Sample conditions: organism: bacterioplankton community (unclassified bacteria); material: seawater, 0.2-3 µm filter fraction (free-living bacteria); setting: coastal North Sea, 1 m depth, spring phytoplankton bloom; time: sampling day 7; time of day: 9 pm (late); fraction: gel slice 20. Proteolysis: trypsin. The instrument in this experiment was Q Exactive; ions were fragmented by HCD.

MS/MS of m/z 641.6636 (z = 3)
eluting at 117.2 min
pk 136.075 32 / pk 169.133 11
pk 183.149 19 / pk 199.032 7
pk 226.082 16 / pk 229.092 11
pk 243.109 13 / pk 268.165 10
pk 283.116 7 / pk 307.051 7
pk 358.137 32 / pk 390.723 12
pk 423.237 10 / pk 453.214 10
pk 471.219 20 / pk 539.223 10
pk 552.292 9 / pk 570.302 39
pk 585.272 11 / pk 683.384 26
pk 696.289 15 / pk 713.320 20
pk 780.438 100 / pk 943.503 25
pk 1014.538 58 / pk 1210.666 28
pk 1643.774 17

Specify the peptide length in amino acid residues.
16 residues long.

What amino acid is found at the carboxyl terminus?
Arginine, symbol R.

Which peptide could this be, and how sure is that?
[Acetyl]-SNNINQPVAYPIFTFR (prob. 0.99)

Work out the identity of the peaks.
imm Y 136.075; b2-H2O 226.082; int(NN) 229.092; int(NQ) 243.109; int(PVA) 268.165; b3 358.137; y6++ 390.723; y3 423.237; b4-H2O 453.214; b4 471.219; y4-H2O 552.292; y4 570.302; y5 683.384; b6-NH3 696.289; b6 713.320; y6 780.438; y7 943.503; y8 1014.538; y10 1210.666

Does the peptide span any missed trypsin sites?
No missed cleavages.

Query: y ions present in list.
y3, y4, y5, y6, y7, y8 and y10.

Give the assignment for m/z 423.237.
The signal at m/z 423.237 is annotated y3: the last 3 residues (TFR), charge 1+.